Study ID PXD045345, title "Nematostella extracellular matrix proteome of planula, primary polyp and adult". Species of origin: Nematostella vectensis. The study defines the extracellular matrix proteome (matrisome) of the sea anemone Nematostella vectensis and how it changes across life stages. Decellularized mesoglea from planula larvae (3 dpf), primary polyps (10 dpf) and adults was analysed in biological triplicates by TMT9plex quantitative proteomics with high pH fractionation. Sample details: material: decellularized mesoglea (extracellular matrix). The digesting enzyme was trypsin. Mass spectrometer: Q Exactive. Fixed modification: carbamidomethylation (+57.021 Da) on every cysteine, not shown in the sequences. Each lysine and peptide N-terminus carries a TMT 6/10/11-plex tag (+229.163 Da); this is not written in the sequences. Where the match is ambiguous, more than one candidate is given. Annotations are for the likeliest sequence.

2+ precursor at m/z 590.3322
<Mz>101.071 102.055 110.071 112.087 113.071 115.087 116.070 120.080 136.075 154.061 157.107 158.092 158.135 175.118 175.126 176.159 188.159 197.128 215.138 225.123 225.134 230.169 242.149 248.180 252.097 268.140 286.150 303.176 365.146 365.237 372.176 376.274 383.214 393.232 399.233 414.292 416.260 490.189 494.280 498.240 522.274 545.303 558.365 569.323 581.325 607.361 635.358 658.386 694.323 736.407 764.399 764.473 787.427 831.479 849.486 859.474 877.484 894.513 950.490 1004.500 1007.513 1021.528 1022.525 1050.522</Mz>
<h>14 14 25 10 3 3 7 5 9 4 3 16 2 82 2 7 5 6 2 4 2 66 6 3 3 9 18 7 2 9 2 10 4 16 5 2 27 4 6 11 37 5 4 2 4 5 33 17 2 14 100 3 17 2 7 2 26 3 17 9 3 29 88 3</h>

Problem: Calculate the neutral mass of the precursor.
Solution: Mass (neutral) 1178.650 Da, computed as (m/z − 1.00728) × 2.

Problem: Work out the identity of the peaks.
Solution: b4 = 764.399, y1 = 175.118, whole tag = 230.169, b2 = 522.274, b3 = 635.358, y3 = 416.260, b5 = 877.484, y2-NH3 = 286.150, y5 = 658.386, y6 = 787.427, y1-NH3 = 158.092, b1 = 393.232, Imm-Q = 101.071, Imm-E = 102.055, a4 = 736.407, Imm-R-NH3 = 112.087, a1 = 365.237, Imm-Y = 136.075, y2 = 303.176, a5 = 849.486, internal IQ = 242.149, a2 = 494.280, y3-NH3 = 399.233, y4 = 545.303, a3 = 607.361, parent-H2O(2+) = 581.325, y1-H2O = 157.107, internal ELE = 372.176, b5-H2O = 859.474

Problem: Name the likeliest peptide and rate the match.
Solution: YELEIQR [0.99]